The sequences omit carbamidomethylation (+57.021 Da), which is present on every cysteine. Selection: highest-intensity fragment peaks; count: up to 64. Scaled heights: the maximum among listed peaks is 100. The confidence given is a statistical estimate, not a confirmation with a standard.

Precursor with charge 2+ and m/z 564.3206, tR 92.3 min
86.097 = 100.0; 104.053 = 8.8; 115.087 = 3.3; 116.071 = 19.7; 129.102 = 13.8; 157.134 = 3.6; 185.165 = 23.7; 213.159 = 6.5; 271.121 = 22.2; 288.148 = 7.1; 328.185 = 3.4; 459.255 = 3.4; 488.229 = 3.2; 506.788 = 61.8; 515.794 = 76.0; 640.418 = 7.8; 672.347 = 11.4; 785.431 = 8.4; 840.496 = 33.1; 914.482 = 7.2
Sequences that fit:
1. MRAELALARP (confident)
Theoretical neutral mass: 1126.6281 Da; Bonds covered: 5 of 9; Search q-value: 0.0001; Protein's organism: Pseudomonas putida; Precursor neutral mass: 1126.627 Da; Order taken from the database: M1-R2, A3-E4, L5-A6, A8-R9
Annotation: 86.097 (immonium L/I), 104.053 (immonium M), 116.071 (y1), 271.121 (b2-NH3), 288.148 (b2), 488.229 (b4), 506.788 (b9++), 640.418 (y6), 672.347 (b6), 785.431 (b7), 840.496 (y8)

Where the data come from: organism=Pseudomonas putida KT2440. Sample details: strain: PaW85 (KT2440 isogenic); material: whole cells; genotype: wild type; medium: M9 glucose + casamino acids; time: mid-log phase. Protein digestion was performed with trypsin. Instrument: LTQ Orbitrap XL.